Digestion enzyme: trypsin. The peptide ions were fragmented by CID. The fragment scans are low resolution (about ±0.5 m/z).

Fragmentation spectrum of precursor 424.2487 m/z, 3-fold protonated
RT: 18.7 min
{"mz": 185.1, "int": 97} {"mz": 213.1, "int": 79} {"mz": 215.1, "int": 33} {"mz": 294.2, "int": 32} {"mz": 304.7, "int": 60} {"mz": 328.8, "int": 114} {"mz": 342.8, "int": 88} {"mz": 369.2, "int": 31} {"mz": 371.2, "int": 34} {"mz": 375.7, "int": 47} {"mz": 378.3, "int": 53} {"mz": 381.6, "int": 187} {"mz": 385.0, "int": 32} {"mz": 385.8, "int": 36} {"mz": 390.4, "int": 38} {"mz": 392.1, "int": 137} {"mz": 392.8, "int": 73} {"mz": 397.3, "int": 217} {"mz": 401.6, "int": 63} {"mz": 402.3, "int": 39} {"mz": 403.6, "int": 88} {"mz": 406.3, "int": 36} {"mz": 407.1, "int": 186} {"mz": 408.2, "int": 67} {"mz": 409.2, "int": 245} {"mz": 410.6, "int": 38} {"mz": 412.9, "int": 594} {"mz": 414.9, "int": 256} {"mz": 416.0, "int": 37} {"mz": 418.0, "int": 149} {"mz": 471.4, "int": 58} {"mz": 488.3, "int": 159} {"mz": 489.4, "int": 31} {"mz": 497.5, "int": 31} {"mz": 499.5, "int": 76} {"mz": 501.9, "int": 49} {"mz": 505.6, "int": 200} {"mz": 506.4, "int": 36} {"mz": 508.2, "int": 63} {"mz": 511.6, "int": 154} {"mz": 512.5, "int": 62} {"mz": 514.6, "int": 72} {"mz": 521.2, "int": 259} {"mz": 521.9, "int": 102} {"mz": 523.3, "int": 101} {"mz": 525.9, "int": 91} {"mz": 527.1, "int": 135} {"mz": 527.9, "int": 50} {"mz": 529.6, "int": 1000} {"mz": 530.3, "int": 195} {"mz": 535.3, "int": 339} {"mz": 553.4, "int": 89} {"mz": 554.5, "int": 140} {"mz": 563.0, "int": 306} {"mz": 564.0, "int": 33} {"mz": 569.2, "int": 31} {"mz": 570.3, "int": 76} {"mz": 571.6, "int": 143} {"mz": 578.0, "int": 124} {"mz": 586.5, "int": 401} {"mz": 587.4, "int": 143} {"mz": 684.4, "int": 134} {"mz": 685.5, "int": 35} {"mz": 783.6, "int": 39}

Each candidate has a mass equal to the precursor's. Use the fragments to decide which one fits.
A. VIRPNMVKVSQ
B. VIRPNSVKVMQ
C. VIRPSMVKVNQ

C, peptide VIRPSMVKVNQ.

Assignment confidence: 99%
Fragment annotation:
185.1  b3(2+) or a2
213.1  b2
294.2  y5(2+)
342.8  b6(2+)
369.2  b3
403.6  y7(2+)
488.3  y4
489.4  y4+i
529.6  y9(2+)
553.4  b5
563.0  b10(2+)
586.5  y10(2+)
684.4  b6
685.5  b6+i
783.6  b7